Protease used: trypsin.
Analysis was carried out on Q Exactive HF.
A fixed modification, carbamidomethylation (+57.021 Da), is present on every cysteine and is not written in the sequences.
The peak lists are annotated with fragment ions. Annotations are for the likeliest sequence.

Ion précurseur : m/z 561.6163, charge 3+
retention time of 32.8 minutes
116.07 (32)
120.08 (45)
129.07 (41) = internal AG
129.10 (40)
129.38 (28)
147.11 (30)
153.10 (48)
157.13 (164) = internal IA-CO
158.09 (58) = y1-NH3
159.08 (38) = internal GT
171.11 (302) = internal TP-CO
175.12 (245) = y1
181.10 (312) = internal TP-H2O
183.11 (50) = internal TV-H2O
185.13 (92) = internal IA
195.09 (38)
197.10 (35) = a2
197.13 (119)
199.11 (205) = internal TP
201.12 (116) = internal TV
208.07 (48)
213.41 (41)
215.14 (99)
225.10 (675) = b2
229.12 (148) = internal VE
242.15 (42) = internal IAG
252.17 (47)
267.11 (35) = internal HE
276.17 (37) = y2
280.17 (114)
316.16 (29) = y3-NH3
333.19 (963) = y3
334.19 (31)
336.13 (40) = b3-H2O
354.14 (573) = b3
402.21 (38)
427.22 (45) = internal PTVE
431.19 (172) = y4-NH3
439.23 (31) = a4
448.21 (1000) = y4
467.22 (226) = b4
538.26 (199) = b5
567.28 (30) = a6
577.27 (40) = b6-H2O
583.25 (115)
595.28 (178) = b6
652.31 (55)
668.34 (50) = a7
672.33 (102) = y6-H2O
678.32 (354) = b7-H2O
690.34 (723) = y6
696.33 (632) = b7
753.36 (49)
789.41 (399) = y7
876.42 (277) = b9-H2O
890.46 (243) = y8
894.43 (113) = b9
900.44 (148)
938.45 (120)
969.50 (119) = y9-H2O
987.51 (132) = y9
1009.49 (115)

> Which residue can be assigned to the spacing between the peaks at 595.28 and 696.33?
Measured gap 101.05 versus residue mass 101.05: a match to threonine (T).

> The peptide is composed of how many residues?
A total of 16 residues.

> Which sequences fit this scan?
SHEIAGTPTVEIN[+0.9840]GTR [99%]

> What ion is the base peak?
m/z: 448.21 | Ion: y4 | Description: the last 4 residues (NGTR), charge 1+

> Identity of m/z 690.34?
mz=690.34; ion=y6; description=the last 6 residues (EINGTR), charge 1+

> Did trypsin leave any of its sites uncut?
None present.

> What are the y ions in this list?
y1, y2, y3, y4, y6, y7, y8 and y9.